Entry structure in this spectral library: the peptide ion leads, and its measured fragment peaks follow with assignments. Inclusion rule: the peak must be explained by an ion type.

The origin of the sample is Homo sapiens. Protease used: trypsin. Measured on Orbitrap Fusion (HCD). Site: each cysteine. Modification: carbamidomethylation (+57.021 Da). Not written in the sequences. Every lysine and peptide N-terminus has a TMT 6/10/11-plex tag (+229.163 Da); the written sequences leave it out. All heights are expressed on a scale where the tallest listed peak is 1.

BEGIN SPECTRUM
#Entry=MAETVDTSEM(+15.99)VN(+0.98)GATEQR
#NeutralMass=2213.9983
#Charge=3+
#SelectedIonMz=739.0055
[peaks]
230.170/1.00 (intact tag)|662.335/0.97 (b4)|661.326/0.82 (y6)|876.433/0.75 (b6)|776.353/0.69 (y7)|
175.119/0.47 (y1)|561.290/0.39 (b3)|761.408/0.38 (b5)|875.425/0.35 (y8)|303.177/0.34 (y2)|
644.321/0.20 (b4-H2O)|958.457/0.19 (y9-CH4SO)|199.071/0.17 (internal DT-H2O)|533.269/0.17 (y4)|432.250/0.15 (b2)|
361.211/0.14 (b1)|977.482/0.13 (b7)|1046.500/0.13 (b8-H2O)|217.082/0.13 (internal DT)|171.076/0.12 (internal TS-H2O)|
259.074/0.11 (internal EM(+15.99)-H2O)|286.150/0.11 (y2-NH3)|1193.547/0.10 (b9)|1087.497/0.09 (y10-CH4SO)|215.102/0.09 (internal VD)|
277.084/0.09 (internal EM(+15.99))|1064.500/0.09 (b8)|189.086/0.08 (internal TS)|1175.546/0.08 (b9-H2O)|743.396/0.08 (b5-H2O)|
158.092/0.08 (y1-NH3)|604.301/0.07 (y5)|364.117/0.07 (internal SEM(+15.99))|1174.533/0.07 (y11-CH4SO)|949.485/0.07 (a7)|
316.151/0.06 (internal TVD)|298.139/0.06 (internal TVD-H2O)|1022.449/0.05 (y9)|258.108/0.05 (internal EQ)|240.095/0.05 (internal EQ-H2O)|
362.136/0.04 (internal M(+15.99)VN(+0.98))|892.392/0.04 (y16++)
END SPECTRUM
Confidence: 0.99

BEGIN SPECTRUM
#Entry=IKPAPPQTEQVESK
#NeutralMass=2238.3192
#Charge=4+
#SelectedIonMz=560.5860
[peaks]
434.803/1.00 (b4++)|592.349/0.31 (y3)|595.885/0.26 (b7++)|230.170/0.26 (intact tag)|463.308/0.24 (y2)|
376.275/0.22 (y1)|350.759/0.15 (b2++)|691.416/0.15 (y4)|483.332/0.11 (b5++)|710.921/0.10 (b9++)|
868.603/0.09 (b4)|637.401/0.09 (b8-H2O++)|574.338/0.06 (y3-H2O)|646.406/0.06 (b8++)|323.171/0.05 (internal PPQ)|
700.514/0.05 (b2)|203.102/0.04 (internal TE-CO)|819.464/0.04 (y5)|701.916/0.04 (b9-H2O++)|774.963/0.03 (b10++)|
231.097/0.03 (internal TE)|840.601/0.03 (a4)|287.671/0.03 (y3-H2O++)|802.445/0.03 (y5-NH3)|801.452/0.03 (y5-H2O)|
401.239/0.03 (y5-H2O++)|343.255/0.02 (b1)
END SPECTRUM
Confidence: 0.99